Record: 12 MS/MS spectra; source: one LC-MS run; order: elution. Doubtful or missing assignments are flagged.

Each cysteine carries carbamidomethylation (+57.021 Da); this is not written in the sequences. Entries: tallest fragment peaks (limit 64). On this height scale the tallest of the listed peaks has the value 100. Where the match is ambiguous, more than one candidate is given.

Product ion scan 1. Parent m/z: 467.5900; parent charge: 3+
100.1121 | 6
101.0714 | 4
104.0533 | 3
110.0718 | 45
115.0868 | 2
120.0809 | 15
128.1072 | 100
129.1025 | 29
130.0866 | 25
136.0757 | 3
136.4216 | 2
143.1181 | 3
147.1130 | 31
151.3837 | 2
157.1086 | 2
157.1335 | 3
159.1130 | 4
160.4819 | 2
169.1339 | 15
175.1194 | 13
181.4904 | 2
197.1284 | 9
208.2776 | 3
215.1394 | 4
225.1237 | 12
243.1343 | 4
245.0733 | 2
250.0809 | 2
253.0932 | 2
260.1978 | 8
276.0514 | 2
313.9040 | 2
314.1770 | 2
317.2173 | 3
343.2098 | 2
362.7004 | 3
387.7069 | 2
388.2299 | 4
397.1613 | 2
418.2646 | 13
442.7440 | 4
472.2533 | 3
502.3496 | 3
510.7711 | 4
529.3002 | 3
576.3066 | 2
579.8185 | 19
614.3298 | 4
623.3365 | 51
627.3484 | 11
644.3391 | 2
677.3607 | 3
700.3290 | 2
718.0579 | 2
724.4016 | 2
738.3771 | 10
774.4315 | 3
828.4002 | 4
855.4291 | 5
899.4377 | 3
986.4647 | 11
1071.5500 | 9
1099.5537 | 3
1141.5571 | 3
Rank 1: [Acetyl]-ISVREPMQTGIK (fairly high)
Fragment annotation:
mz,ion
147.1130,y1
260.1978,y2
317.2173,y3
159.1130,y3^2
418.2646,y4
677.3607,y6
774.4315,y7
387.7069,y7^2
579.8185,y10^2
623.3365,y11^2
243.1343,b2
627.3484,b5
314.1770,b5^2
724.4016,b6
362.7004,b6^2
855.4291,b7
1141.5571,b10
129.1025,y1-18
130.0866,y1-17
529.3002,y5-17
614.3298,y11-18^2
225.1237,b2-18
128.1072,a1
215.1394,a2
343.2098,internal SVR
472.2533,internal SVRE
101.0714,imm(Q)
104.0533,imm(M)

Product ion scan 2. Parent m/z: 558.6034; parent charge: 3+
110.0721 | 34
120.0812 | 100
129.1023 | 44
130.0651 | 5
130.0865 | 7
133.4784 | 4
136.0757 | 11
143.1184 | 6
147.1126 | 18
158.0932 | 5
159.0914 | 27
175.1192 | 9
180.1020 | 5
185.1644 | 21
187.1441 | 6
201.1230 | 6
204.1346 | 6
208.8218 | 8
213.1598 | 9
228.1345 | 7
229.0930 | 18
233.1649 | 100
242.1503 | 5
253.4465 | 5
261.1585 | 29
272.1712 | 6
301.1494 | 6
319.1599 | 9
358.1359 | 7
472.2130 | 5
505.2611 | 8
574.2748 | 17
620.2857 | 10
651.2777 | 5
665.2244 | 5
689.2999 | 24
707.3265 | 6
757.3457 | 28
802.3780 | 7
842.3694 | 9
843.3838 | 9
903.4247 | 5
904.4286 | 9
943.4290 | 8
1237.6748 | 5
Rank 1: IFINNEWHDSVS[Formyl]GK (fairly high)
Fragment annotation:
mz,ion
147.1126,y1
204.1346,y2
319.1599,y3
505.2611,y5
620.2857,y6
757.3457,y7
943.4290,y8
472.2130,y8^2
707.3265,y12^2
261.1585,b2
129.1023,y1-18
130.0865,y1-17
301.1494,y3-18
233.1649,a2
228.1345,internal IN
229.0930,internal NN
358.1359,internal NNE
110.0721,imm(H)
120.0812,imm(F)
159.0914,imm(W)

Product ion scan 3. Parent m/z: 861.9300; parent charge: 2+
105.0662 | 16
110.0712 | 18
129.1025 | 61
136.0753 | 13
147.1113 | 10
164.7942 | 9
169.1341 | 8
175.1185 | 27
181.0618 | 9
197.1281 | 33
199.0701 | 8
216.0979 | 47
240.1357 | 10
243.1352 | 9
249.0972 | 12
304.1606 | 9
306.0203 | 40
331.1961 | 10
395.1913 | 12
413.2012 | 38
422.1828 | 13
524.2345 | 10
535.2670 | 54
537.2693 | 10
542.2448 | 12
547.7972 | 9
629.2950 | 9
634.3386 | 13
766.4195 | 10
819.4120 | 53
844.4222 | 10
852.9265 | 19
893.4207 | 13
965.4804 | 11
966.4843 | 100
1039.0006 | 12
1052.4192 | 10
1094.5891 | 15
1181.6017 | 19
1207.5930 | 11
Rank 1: [Delta:H(2)C(2)]-LGTDESKFNAVLCSR (fairly high)
Fragment annotation:
mz,ion
175.1185,y1
422.1828,y3
535.2670,y4
634.3386,y5
819.4120,y7
966.4843,y8
1094.5891,y9
547.7972,y9^2
1181.6017,y10
197.1281,b2
413.2012,b4
542.2448,b5
395.1913,b4-18
524.2345,b5-18
169.1341,a2
852.9265,p-18^2

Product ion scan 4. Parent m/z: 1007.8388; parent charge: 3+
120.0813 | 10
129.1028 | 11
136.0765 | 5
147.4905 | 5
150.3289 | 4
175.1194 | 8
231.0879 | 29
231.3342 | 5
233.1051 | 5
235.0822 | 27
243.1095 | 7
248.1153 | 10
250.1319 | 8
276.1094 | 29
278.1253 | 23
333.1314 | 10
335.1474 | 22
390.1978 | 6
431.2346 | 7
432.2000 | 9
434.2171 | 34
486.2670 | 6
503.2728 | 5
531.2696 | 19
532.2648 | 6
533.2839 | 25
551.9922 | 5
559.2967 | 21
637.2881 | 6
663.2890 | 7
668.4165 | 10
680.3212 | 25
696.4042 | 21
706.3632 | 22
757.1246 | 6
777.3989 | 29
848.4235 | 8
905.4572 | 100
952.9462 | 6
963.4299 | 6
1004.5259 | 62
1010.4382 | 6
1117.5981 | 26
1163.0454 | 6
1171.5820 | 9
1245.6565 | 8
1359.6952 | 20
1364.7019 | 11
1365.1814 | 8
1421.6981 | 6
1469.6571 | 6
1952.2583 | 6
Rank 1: [Delta:H(2)C(2)]-NHGVVM[Oxidation]PDANKENTLNQLVGAAFGAAGQR (fairly high)
Fragment annotation:
mz,ion
175.1194,y1
431.2346,y4
559.2967,y6
706.3632,y7
777.3989,y8
848.4235,y9
905.4572,y10
1004.5259,y11
1117.5981,y12
1245.6565,y13
1359.6952,y14
1171.5820,y23^2
278.1253,b2
335.1474,b3
434.2171,b4
533.2839,b5
680.3212,b6
963.4299,b9
952.9462,b17^2
663.2890,b6-17
250.1319,a2
243.1095,internal NQ
120.0813,imm(F)

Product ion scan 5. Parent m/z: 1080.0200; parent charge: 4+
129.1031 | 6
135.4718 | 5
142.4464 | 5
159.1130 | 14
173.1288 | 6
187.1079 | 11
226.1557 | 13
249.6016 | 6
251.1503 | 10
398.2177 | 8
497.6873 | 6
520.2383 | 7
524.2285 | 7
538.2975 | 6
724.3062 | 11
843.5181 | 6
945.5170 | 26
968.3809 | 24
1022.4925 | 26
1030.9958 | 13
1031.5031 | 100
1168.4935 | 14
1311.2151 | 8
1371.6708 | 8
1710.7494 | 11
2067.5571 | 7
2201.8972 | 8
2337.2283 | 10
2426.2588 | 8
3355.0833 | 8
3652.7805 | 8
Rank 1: SVASFSIYSPHTGIQEYQDGVPKIPTACITVEDAEMMSR via the M+2 peak (low)
Fragment annotation:
mz,ion
524.2285,y4
724.3062,y6
968.3809,y8
1168.4935,y10
1710.7494,y15
187.1079,b2
159.1130,a2

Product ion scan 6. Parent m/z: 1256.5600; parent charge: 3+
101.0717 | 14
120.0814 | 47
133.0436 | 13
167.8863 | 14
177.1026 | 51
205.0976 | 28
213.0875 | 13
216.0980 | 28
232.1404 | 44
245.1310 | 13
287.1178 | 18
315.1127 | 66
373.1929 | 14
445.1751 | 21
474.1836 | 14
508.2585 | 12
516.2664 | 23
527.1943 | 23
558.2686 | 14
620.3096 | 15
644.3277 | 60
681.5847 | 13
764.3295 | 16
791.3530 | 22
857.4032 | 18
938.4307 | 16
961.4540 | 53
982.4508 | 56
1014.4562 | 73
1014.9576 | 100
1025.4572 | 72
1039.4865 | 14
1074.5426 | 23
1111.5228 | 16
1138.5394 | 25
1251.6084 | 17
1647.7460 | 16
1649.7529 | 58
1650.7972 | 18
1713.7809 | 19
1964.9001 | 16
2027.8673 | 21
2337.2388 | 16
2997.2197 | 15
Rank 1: GFSQEELETCMINQAPGCPDYSILSFM[Oxidation]GAFHGR via the M+2 peak (medium); else GFSQEELETCMIN[Deamidated]QAPGCPDYSILSFM[Oxidation]GAFHGR via the M+1 peak (very low)
The 1 Da shift has two readings: isotope or deamidation.
Fragment annotation, assuming the first:
mz,ion
232.1404,y2
516.2664,y4
644.3277,y6
938.4307,y8
1025.4572,y9
1138.5394,y10
1251.6084,y11
1713.7809,y15
857.4032,y15^2
1014.4562,y18^2
205.0976,b2
791.3530,b7
1074.5426,y10-64
982.4508,y18-64^2
177.1026,a2
213.0875,internal PD
216.0980,internal SQ
245.1310,internal MI
315.1127,internal PGC
474.1836,internal SQEE
527.1943,internal PGCPD
101.0717,imm(Q)
120.0814,imm(F)
133.0436,imm(C(cam))
1014.9576,y18^2+i

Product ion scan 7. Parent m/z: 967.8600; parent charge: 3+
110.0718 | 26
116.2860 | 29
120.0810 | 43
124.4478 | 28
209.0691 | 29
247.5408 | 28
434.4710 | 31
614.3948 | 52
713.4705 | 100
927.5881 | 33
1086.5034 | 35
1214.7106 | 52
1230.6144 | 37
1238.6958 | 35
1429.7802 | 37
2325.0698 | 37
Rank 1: AFLNEKAGEGGGVIQGSASEATLVALLAAR via the M+1 peak (low)
Fragment annotation:
mz,ion
614.3948,y6
713.4705,y7
927.5881,y9
1214.7106,y12
1429.7802,y15
1230.6144,b13
120.0810,imm(F)

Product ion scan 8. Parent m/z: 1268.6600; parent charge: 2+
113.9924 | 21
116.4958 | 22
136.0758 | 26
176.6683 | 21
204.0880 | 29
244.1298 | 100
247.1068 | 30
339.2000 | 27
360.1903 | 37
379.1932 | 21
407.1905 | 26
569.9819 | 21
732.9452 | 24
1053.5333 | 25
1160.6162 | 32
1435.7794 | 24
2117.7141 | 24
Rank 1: TAAYVNAIEKVFKVYNEAGVTFT via the M+1 peak (low); else TAAYVNAIEKVFKVYN[Deamidated]EAGVTFT (very low)
The 1 Da shift has two readings: isotope or deamidation.
Fragment annotation, assuming the first:
mz,ion
244.1298,b3
407.1905,b4
1160.6162,b11
1435.7794,b13
136.0758,imm(Y)

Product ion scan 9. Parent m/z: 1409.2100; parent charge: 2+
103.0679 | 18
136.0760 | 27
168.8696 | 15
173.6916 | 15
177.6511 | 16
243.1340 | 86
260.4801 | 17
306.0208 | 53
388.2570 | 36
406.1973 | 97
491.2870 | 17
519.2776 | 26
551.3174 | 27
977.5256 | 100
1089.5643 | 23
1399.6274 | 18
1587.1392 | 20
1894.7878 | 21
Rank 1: LEYILTQTYDIEDLQPESLYGLAK via the M+2 peak (low); else LEYILTQ[Deamidated]TYDIEDLQPESLYGLAK via the M+1 peak (very low); else LEYILTQTYDIEDLQ[Deamidated]PESLYGLAK via the M+1 peak (very low)
The 1 Da shift has two readings: isotope or deamidation.
Fragment annotation, assuming the first:
mz,ion
388.2570,y4
551.3174,y5
977.5256,y9
243.1340,b2
406.1973,b3
519.2776,b4
491.2870,a4
136.0760,imm(Y)

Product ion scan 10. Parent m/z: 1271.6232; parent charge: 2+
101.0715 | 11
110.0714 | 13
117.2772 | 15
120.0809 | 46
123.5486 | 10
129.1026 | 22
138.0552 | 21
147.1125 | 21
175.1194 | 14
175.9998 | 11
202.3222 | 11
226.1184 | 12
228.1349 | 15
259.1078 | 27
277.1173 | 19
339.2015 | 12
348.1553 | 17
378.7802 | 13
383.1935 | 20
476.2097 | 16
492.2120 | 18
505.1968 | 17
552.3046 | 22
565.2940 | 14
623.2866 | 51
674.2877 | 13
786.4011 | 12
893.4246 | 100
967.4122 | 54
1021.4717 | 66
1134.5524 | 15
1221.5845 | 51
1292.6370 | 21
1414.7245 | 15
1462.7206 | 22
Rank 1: [Acetyl]-SFAQFSQEIGLASLGAPDEYIEK (fairly high)
Fragment annotation:
mz,ion
147.1125,y1
552.3046,y4
893.4246,y7
1021.4717,y9
1134.5524,y10
1221.5845,y11
1292.6370,y12
1462.7206,y14
277.1173,b2
348.1553,b3
476.2097,b4
623.2866,b5
967.4122,b8
129.1026,y1-18
259.1078,b2-18
226.1184,internal GAP
339.2015,internal LGAP
101.0715,imm(Q)
120.0809,imm(F)

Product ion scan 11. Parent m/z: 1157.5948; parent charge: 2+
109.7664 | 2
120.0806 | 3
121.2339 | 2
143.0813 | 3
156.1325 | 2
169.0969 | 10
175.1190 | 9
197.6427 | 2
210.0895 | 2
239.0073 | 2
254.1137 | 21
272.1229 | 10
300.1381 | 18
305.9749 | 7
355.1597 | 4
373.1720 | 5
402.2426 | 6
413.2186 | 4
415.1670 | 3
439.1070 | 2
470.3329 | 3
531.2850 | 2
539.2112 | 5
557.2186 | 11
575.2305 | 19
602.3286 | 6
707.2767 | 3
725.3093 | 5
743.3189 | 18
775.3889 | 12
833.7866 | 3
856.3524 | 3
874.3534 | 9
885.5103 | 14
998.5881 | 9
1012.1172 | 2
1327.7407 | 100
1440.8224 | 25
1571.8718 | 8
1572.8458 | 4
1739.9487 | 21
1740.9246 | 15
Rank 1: [Acetyl]-TQTSDPAMLPTMIGLLAEAGVR (fairly high)
Fragment annotation:
mz,ion
175.1190,y1
402.2426,y4
531.2850,y5
602.3286,y6
885.5103,y9
998.5881,y10
1327.7407,y13
1440.8224,y14
1571.8718,y15
1739.9487,y17
272.1229,b2
373.1720,b3
575.2305,b5
743.3189,b7
874.3534,b8
254.1137,b2-18
355.1597,b3-18
557.2186,b5-18
725.3093,b7-18
856.3524,b8-18
169.0969,internal PA
300.1381,internal PAM
413.2186,internal PAML
415.1670,internal DPAM

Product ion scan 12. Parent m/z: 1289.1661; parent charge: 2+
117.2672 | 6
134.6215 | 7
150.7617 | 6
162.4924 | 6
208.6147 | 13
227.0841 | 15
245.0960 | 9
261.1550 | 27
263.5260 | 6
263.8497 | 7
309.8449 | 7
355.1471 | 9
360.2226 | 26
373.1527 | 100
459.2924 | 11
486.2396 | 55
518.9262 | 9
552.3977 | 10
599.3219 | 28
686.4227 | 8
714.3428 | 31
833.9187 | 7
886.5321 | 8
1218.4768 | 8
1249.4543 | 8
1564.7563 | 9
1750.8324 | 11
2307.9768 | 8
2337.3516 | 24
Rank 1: [Delta:H(2)C(2)]-M[Oxidation]AQLLDLSVDESEAFLSNLVVNK (fairly high)
Fragment annotation:
mz,ion
261.1550,y2
360.2226,y3
459.2924,y4
686.4227,y6
886.5321,y8
245.0960,b2
373.1527,b3
486.2396,b4
599.3219,b5
714.3428,b6
227.0841,b2-18
355.1471,b3-18

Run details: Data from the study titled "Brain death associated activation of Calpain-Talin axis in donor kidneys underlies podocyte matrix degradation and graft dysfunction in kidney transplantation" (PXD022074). organism=Homo sapiens. Experimental condition: run type: fraction series; material: kidney cortex biopsy, pooled; fraction: gel slice 13. Digestion protease: trypsin. Spectra were acquired on Q Exactive HF.